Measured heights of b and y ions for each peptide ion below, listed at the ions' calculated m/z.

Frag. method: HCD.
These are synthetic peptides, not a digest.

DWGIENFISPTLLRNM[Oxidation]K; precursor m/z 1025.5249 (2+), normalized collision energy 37
Peak: 147.113, Intensity: 1 [y1]
Peak: 294.148, Intensity: 2 [y2]
Peak: 302.114, Intensity: 49 [b2]
Peak: 359.135, Intensity: 100 [b3]
Peak: 408.191, Intensity: 2 [y3]
Peak: 472.219, Intensity: 10 [b4]
Peak: 494.784, Intensity: 3 [y8 2+]
Peak: 538.300, Intensity: 1 [y9 2+]
Peak: 601.262, Intensity: 8 [b5]
Peak: 677.376, Intensity: 6 [y5]
Peak: 715.305, Intensity: 5 [b6]
Peak: 790.460, Intensity: 2 [y6]
Peak: 862.373, Intensity: 9 [b7]
Peak: 891.508, Intensity: 3 [y7]
Peak: 988.561, Intensity: 26 [y8]
Peak: 1075.593, Intensity: 33 [y9]
Peak: 1188.677, Intensity: 19 [y10]
Peak: 1335.745, Intensity: 4 [y11]
Peak: 1449.788, Intensity: 4 [y12]
Peak: 1578.831, Intensity: 3 [y13]

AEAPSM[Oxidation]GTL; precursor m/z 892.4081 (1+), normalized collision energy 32
Peak: 201.087, Intensity: 15 [b2]
Peak: 233.150, Intensity: 3 [y2]
Peak: 272.124, Intensity: 11 [b3]
Peak: 290.171, Intensity: 2 [y3]
Peak: 369.177, Intensity: 3 [b4]
Peak: 437.206, Intensity: 11 [y4]
Peak: 456.209, Intensity: 3 [b5]
Peak: 524.238, Intensity: 10 [y5]
Peak: 621.291, Intensity: 100 [y6]
Peak: 660.266, Intensity: 3 [b7]
Peak: 692.328, Intensity: 27 [y7]
Peak: 761.313, Intensity: 3 [b8]

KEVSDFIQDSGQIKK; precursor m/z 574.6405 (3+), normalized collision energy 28
Peak: 147.113, Intensity: 19 [y1]
Peak: 258.145, Intensity: 5 [b2]
Peak: 275.208, Intensity: 21 [y2]
Peak: 280.140, Intensity: 1 [b5 2+]
Peak: 287.190, Intensity: 2 [y5 2+]
Peak: 330.706, Intensity: 25 [y6 2+]
Peak: 353.674, Intensity: 2 [b6 2+]
Peak: 357.213, Intensity: 8 [b3]
Peak: 388.219, Intensity: 10 [y7 2+]
Peak: 388.292, Intensity: 9 [y3]
Peak: 410.216, Intensity: 6 [b7 2+]
Peak: 444.245, Intensity: 13 [b4]
Peak: 452.248, Intensity: 23 [y8 2+]
Peak: 474.245, Intensity: 3 [b8 2+]
Peak: 508.790, Intensity: 9 [y9 2+]
Peak: 516.350, Intensity: 3 [y4]
Peak: 531.759, Intensity: 2 [b9 2+]
Peak: 559.272, Intensity: 33 [b5]
Peak: 573.372, Intensity: 17 [y5]
Peak: 582.325, Intensity: 9 [y10 2+]
Peak: 603.786, Intensity: 1 [b11 2+]
Peak: 639.838, Intensity: 3 [y11 2+]
Peak: 660.404, Intensity: 30 [y6]
Peak: 667.815, Intensity: 1 [b12 2+]
Peak: 683.354, Intensity: 11 [y12 2+]
Peak: 706.341, Intensity: 100 [b6]
Peak: 732.888, Intensity: 17 [y13 2+]
Peak: 775.431, Intensity: 61 [y7]
Peak: 788.404, Intensity: 5 [b14 2+]
Peak: 797.410, Intensity: 19 [y14 2+]
Peak: 819.425, Intensity: 33 [b7]
Peak: 903.489, Intensity: 43 [y8]
Peak: 947.483, Intensity: 2 [b8]
Peak: 1016.573, Intensity: 4 [y9]
Peak: 1062.510, Intensity: 3 [b9]
Peak: 1163.642, Intensity: 1 [y10]

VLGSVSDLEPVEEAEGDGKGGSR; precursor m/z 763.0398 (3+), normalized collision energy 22
Peak: 213.160, Intensity: 31 [b2]
Peak: 270.181, Intensity: 6 [b3]
Peak: 357.213, Intensity: 12 [b4]
Peak: 376.194, Intensity: 1 [y4]
Peak: 456.282, Intensity: 13 [b5]
Peak: 543.314, Intensity: 3 [b6]
Peak: 561.310, Intensity: 2 [y6]
Peak: 596.265, Intensity: 1 [y12 2+]
Peak: 658.341, Intensity: 3 [b7]
Peak: 694.326, Intensity: 17 [y14 2+]
Peak: 733.359, Intensity: 2 [y8]
Peak: 758.847, Intensity: 16 [y15 2+]
Peak: 771.425, Intensity: 3 [b8]
Peak: 815.389, Intensity: 9 [y16 2+]
Peak: 862.401, Intensity: 1 [y9]
Peak: 872.903, Intensity: 17 [y17 2+]
Peak: 900.467, Intensity: 3 [b9]
Peak: 916.419, Intensity: 80 [y18 2+]
Peak: 965.953, Intensity: 25 [y19 2+]
Peak: 1009.469, Intensity: 10 [y20 2+]
Peak: 1037.980, Intensity: 100 [y21 2+]
Peak: 1094.522, Intensity: 3 [y22 2+]
Peak: 1387.645, Intensity: 3 [y14]
Peak: 1726.802, Intensity: 1 [b17]

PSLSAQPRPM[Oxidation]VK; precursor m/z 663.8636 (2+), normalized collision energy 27
Peak: 147.113, Intensity: 12 [y1]
Peak: 185.092, Intensity: 24 [b2]
Peak: 298.176, Intensity: 20 [b3]
Peak: 385.208, Intensity: 16 [b4]
Peak: 456.245, Intensity: 10 [b5]
Peak: 490.269, Intensity: 10 [y4]
Peak: 515.279, Intensity: 10 [y9 2+]
Peak: 571.821, Intensity: 28 [y10 2+]
Peak: 584.304, Intensity: 28 [b6]
Peak: 590.811, Intensity: 16 [b11 2+]
Peak: 615.337, Intensity: 36 [y11 2+]
Peak: 743.423, Intensity: 100 [y6]
Peak: 837.458, Intensity: 15 [b8]
Peak: 871.482, Intensity: 25 [y7]
Peak: 942.519, Intensity: 29 [y8]
Peak: 1029.551, Intensity: 49 [y9]
Peak: 1081.546, Intensity: 7 [b10]
Peak: 1142.635, Intensity: 13 [y10]
Peak: 1229.667, Intensity: 19 [y11]

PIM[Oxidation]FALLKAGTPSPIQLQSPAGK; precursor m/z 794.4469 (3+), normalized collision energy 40
Peak: 147.113, Intensity: 51 [y1]
Peak: 204.134, Intensity: 49 [y2]
Peak: 211.144, Intensity: 99 [b2]
Peak: 275.171, Intensity: 25 [y3]
Peak: 358.180, Intensity: 62 [b3]
Peak: 372.224, Intensity: 100 [y4]
Peak: 459.256, Intensity: 58 [y5]
Peak: 505.248, Intensity: 25 [b4]
Peak: 519.801, Intensity: 10 [y10 2+]
Peak: 576.285, Intensity: 44 [b5]
Peak: 580.331, Intensity: 9 [b11 2+]
Peak: 587.315, Intensity: 29 [y6]
Peak: 689.369, Intensity: 38 [b6]
Peak: 700.399, Intensity: 26 [y7]
Peak: 802.453, Intensity: 18 [b7]
Peak: 828.457, Intensity: 33 [y8]
Peak: 841.471, Intensity: 22 [b16 2+]
Peak: 941.541, Intensity: 11 [y9]
Peak: 1038.594, Intensity: 29 [y10]
Peak: 1125.626, Intensity: 11 [y11]
Peak: 1222.679, Intensity: 22 [y12]

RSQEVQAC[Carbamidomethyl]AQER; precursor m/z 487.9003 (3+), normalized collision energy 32
Peak: 175.119, Intensity: 8 [y1]
Peak: 186.603, Intensity: 1 [b3 2+]
Peak: 216.614, Intensity: 1 [y3 2+]
Peak: 244.140, Intensity: 5 [b2]
Peak: 251.124, Intensity: 6 [b4 2+]
Peak: 252.132, Intensity: 1 [y4 2+]
Peak: 300.659, Intensity: 7 [b5 2+]
Peak: 304.162, Intensity: 6 [y2]
Peak: 332.148, Intensity: 7 [y5 2+]
Peak: 364.688, Intensity: 3 [b6 2+]
Peak: 367.666, Intensity: 1 [y6 2+]
Peak: 372.199, Intensity: 16 [b3]
Peak: 400.206, Intensity: 3 [b7 2+]
Peak: 431.695, Intensity: 1 [y7 2+]
Peak: 432.220, Intensity: 14 [y3]
Peak: 501.242, Intensity: 100 [b4]
Peak: 503.257, Intensity: 40 [y4]
Peak: 600.310, Intensity: 48 [b5]
Peak: 663.288, Intensity: 46 [y5]
Peak: 728.369, Intensity: 21 [b6]
Peak: 734.325, Intensity: 62 [y6]
Peak: 799.406, Intensity: 8 [b7]
Peak: 862.384, Intensity: 21 [y7]
Peak: 959.436, Intensity: 1 [b8]
Peak: 961.452, Intensity: 1 [y8]
Peak: 1030.474, Intensity: 1 [b9]

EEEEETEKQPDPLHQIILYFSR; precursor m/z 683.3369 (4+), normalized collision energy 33
Peak: 175.119, Intensity: 17 [y1]
Peak: 259.092, Intensity: 45 [b2]
Peak: 262.151, Intensity: 7 [y2]
Peak: 388.135, Intensity: 13 [b3]
Peak: 409.219, Intensity: 21 [y3]
Peak: 572.283, Intensity: 60 [y4]
Peak: 588.830, Intensity: 62 [y9 2+]
Peak: 619.012, Intensity: 9 [y15 3+]
Peak: 685.367, Intensity: 67 [y5]
Peak: 693.898, Intensity: 100 [y11 2+]
Peak: 695.709, Intensity: 12 [y17 3+]
Peak: 738.723, Intensity: 15 [y18 3+]
Peak: 751.412, Intensity: 10 [y12 2+]
Peak: 798.451, Intensity: 64 [y6]
Peak: 799.938, Intensity: 100 [y13 2+]
Peak: 824.752, Intensity: 14 [y20 3+]
Peak: 911.535, Intensity: 50 [y7]
Peak: 1039.594, Intensity: 47 [y8]
Peak: 1176.652, Intensity: 14 [y9]

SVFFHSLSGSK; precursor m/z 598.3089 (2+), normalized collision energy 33
Peak: 147.113, Intensity: 17 [y1]
Peak: 187.108, Intensity: 59 [b2]
Peak: 234.145, Intensity: 12 [y2]
Peak: 291.166, Intensity: 12 [y3]
Peak: 334.176, Intensity: 35 [b3]
Peak: 353.171, Intensity: 1 [b6 2+]
Peak: 358.190, Intensity: 62 [y7 2+]
Peak: 378.198, Intensity: 30 [y4]
Peak: 431.725, Intensity: 31 [y8 2+]
Peak: 481.245, Intensity: 2 [b4]
Peak: 491.282, Intensity: 24 [y5]
Peak: 505.259, Intensity: 61 [y9 2+]
Peak: 554.793, Intensity: 8 [y10 2+]
Peak: 578.314, Intensity: 90 [y6]
Peak: 618.303, Intensity: 7 [b5]
Peak: 705.336, Intensity: 7 [b6]
Peak: 715.373, Intensity: 100 [y7]
Peak: 818.420, Intensity: 3 [b7]
Peak: 862.442, Intensity: 55 [y8]
Peak: 905.452, Intensity: 2 [b8]
Peak: 962.473, Intensity: 2 [b9]
Peak: 1009.510, Intensity: 55 [y9]
Peak: 1049.505, Intensity: 1 [b10]

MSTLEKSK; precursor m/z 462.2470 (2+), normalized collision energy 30
Peak: 147.113, Intensity: 35 [y1]
Peak: 219.080, Intensity: 32 [b2]
Peak: 234.145, Intensity: 19 [y2]
Peak: 302.687, Intensity: 5 [y5 2+]
Peak: 320.127, Intensity: 5 [b3]
Peak: 353.211, Intensity: 16 [y6 2+]
Peak: 362.240, Intensity: 23 [y3]
Peak: 396.727, Intensity: 19 [y7 2+]
Peak: 491.282, Intensity: 37 [y4]
Peak: 604.366, Intensity: 39 [y5]
Peak: 705.414, Intensity: 68 [y6]
Peak: 777.381, Intensity: 3 [b7]
Peak: 792.446, Intensity: 100 [y7]